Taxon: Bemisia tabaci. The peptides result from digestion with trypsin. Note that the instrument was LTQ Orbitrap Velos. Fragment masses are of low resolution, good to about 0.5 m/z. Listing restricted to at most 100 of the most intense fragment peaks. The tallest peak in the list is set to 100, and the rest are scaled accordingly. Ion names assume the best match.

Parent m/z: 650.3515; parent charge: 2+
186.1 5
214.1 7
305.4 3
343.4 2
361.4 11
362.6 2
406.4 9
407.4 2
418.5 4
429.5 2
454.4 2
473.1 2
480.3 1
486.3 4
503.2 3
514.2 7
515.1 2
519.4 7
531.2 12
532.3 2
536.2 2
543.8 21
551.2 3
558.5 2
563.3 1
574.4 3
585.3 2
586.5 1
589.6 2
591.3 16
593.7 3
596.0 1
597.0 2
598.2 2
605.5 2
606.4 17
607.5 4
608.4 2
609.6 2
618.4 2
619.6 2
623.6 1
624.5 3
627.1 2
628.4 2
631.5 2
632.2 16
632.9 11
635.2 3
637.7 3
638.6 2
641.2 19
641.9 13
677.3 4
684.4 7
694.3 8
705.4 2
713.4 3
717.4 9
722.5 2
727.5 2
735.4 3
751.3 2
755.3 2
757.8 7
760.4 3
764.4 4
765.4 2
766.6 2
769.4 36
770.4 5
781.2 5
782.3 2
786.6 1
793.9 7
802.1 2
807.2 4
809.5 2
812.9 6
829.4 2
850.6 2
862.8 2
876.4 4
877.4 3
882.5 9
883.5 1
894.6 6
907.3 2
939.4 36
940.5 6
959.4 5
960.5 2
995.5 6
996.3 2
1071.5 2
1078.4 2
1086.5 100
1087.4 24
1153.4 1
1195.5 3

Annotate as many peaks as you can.
406.4 = y4 | 519.4 = y5 | 606.4 = y6 | 769.4 = y7 | 882.5 = y8 | 939.4 = y9 | 1086.5 = y10 | 543.8 = y10 2+ | 214.1 = b2 | 361.4 = b3 | 531.2 = b5 | 694.3 = b6 | 894.6 = b8 | 995.5 = b9 | 514.2 = b5-NH3 | 677.3 = b6-NH3 | 764.4 = b7-NH3 | 876.4 = b8-H2O | 503.2 = a5 | 641.2 = precursor-H2O 2+ | 407.4 = y4 iso1 | 515.1 = b5-NH3 iso1 | 532.3 = b5 iso1 | 607.5 = y6 iso1 | 765.4 = b7-NH3 iso1 | 770.4 = y7 iso1 | 883.5 = y8 iso1 | 940.5 = y9 iso1 | 996.3 = b9 iso1 | 1087.4 = y10 iso1

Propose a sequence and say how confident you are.
NVFGLYSLTTGK [confident, 99%]